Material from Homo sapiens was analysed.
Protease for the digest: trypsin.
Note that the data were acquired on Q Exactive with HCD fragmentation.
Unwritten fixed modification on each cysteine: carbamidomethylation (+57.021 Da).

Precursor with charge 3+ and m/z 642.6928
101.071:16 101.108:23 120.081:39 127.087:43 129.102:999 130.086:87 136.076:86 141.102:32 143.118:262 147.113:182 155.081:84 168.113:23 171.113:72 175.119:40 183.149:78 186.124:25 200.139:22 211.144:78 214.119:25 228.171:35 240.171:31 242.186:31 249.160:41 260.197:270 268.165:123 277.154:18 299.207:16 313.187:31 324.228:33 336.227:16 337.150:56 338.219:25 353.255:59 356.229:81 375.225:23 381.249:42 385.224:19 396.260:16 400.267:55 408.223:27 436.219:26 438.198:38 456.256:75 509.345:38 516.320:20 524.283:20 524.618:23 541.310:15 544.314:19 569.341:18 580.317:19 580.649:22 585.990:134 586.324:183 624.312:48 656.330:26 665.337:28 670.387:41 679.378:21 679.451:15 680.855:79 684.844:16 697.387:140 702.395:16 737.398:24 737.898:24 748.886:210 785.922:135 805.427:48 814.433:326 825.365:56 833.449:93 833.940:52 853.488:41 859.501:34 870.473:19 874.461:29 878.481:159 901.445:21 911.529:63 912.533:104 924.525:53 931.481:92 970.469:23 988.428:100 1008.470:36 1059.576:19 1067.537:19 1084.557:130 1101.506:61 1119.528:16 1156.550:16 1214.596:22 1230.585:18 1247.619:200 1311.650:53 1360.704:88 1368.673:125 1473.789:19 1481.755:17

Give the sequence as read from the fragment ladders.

Precursor at m/z 642.6928 and 3+, hence neutral mass 1925.057 Da.

Take water plus a proton (19.018) as the start and read the y series from the C-terminus:
y1 147.113: +128.095 = K
y2 260.197: +113.084 = L/I
y3 375.225: +115.028 = D
y 697.387: +322.162 = a gap, left open
y 853.488: +156.101 = R
y 924.525: +71.037 = A
y 1084.557: +160.032 = C(+57.02)
y 1247.619: +163.062 = Y
y 1360.704: +113.085 = L/I
y 1473.789: +113.085 = L/I
The gap from the last y ion to the whole peptide (MH+) is 452.27, which corresponds to a gap, left open

Reading the b ions from the N-terminus, with a proton (1.007) as the start:
b2 171.113: +170.106 = tentatively A + V, or G + L/I, order unknown
b3 299.207: +128.094 = K
b4 356.229: +57.022 = G
b 679.451: +323.222 = a gap, left open

b 356.229 plus y 1473.789 differs from the neutral mass plus two protons by 97.05 = P

Putting the steps together: {170.106}KGPLLYCAR{322.162}DLK. This is not a full sequence. Mass does not tell L from I, so L stands for either.

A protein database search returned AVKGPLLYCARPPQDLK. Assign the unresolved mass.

Gap 170.106 -> AV (170.106)
Gap 322.162 -> PPQ (322.164)
The whole peptide comes to 1925.056 Da, against 1925.057 measured.

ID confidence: 0.99
Annotation: 147.113 is y1 +K; 260.197 is y2 +L; 375.225 is y3 +D; 697.387 is y6 +PPQ; 853.488 is y7 +R; 924.525 is y8 +A; 1084.557 is y9 +C; 1247.619 is y10 +Y; 624.312 is y10++; 1360.704 is y11 +L; 680.855 is y11++; 1473.789 is y12 +L; 737.398 is y12++; 785.922 is y13++ +P; 814.433 is y14++ +G; 878.481 is y15++ +K; 585.990 is y15+++; 171.113 is b2 +AV; 299.207 is b3 +K; 356.229 is b4 +G; 679.451 is b7 +PLL; 833.940 is b15++; 129.102 is y1-H2O; 130.086 is y1-NH3; 242.186 is y2-H2O; 679.378 is y6-H2O; 1067.537 is y9-NH3; 1230.585 is y10-NH3; 805.427 is y14-H2O++; 141.102 is b3-H2O++; 338.219 is b4-H2O; 143.118 is a2; 268.165 is internal GPL; 324.228 is internal PLL; 381.249 is internal GPLL; 396.260 is internal KGPL; 438.198 is internal PPQD; 101.071 is immonium Q; 101.108 is immonium K; 136.076 is immonium Y; 586.324 is y15+++ iso1; 737.898 is y12++ iso1